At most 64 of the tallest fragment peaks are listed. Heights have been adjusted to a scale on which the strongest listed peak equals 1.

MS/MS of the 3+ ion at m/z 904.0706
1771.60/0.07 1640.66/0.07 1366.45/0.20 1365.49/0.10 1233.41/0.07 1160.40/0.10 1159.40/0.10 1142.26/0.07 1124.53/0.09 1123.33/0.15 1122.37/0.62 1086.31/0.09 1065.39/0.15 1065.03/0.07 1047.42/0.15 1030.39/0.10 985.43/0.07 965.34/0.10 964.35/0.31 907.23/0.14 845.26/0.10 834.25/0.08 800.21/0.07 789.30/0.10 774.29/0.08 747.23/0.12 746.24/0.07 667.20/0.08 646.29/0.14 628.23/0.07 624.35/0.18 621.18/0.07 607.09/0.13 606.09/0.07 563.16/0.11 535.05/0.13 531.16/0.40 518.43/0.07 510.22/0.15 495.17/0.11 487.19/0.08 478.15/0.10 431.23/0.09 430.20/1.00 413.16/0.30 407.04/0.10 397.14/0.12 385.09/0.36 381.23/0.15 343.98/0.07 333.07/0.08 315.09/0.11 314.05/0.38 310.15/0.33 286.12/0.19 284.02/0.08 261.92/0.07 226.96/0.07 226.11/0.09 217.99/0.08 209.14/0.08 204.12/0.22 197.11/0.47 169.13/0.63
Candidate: C[Carbamidomethyl]GLVPVLAENYENEGTGC[Carbamidomethyl]TDTPEK[Carbamidomethyl] (prob. 40%); else C[Carbamidomethyl]GLVPVLAENYENEGTGC[Carbamidomethyl]TDTPE[Carbamidomethyl]K (prob. 35%)
Too few site-determining ions to place the modification firmly.
Peak annotations for the first candidate: y1 at 204.12; b2 at 217.99; y2 at 333.07; y3-NH3 at 413.16; y3 or b4 at 430.20; b5-NH3 at 510.22; y4 at 531.16; y5-H2O at 628.23; y5 at 646.29; y6 at 747.23; y7 at 907.23; y8 at 964.35; y8+i at 965.34; y9-H2O at 1047.42; y9 at 1065.39; y10 at 1122.37; y10+i at 1123.33; y11-H2O at 1233.41; y12 at 1365.49; y14-NH3 at 1640.66; y15 at 1771.60

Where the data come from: Digestion: trypsin. Fragmentation type: HCD. Fragment masses are of low resolution, good to about 0.5 m/z.